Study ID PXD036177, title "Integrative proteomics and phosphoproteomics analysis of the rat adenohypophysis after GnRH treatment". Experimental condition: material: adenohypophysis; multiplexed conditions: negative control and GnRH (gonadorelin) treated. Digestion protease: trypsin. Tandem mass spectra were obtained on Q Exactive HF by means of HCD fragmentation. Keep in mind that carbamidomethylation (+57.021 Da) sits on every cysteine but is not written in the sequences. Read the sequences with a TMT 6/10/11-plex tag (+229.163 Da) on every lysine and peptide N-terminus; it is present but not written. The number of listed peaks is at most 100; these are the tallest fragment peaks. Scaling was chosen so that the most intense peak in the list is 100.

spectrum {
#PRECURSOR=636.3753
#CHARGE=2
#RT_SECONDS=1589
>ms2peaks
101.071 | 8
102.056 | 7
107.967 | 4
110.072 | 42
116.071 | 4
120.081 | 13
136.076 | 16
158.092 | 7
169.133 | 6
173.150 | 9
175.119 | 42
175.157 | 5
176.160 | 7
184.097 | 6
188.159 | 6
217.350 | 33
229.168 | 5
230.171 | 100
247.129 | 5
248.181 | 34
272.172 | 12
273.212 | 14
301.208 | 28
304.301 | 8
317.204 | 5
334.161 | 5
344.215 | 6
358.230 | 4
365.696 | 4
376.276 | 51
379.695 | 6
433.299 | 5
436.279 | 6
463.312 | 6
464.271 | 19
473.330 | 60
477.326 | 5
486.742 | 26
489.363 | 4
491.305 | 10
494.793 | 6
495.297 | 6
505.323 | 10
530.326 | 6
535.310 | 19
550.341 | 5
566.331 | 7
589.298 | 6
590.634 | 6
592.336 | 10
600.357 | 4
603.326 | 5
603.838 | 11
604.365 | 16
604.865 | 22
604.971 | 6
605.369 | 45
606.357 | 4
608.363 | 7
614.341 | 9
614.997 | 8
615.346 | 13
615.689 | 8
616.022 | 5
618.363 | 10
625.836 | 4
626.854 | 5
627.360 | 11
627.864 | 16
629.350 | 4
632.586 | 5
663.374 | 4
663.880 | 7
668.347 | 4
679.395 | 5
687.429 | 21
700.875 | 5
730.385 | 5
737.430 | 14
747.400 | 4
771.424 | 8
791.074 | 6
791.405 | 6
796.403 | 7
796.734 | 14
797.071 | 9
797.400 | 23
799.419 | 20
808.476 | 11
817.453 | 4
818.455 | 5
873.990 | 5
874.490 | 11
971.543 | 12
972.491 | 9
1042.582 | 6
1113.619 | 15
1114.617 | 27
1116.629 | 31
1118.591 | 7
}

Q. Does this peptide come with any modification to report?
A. No modification to report.

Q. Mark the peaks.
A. 376.28 -> y1 | 473.33 -> y2 | 737.43 -> y4 | 808.48 -> y5 | 971.54 -> y6 | 301.21 -> b1 | 464.27 -> b2 | 535.31 -> b3 | 799.42 -> b5 | 273.21 -> a1 | 436.28 -> a2 | 771.42 -> a5 | 627.86 -> precursor-NH3²⁺ | 136.08 -> immonium Y | 230.17 -> whole tag

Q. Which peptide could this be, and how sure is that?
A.
1. AYATYPK - 95%

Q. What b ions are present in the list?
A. b1, b2, b3 and b5.

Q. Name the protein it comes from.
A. ATP-dependent RNA helicase (Ddx31, A6JTQ2), residues 585 to 591.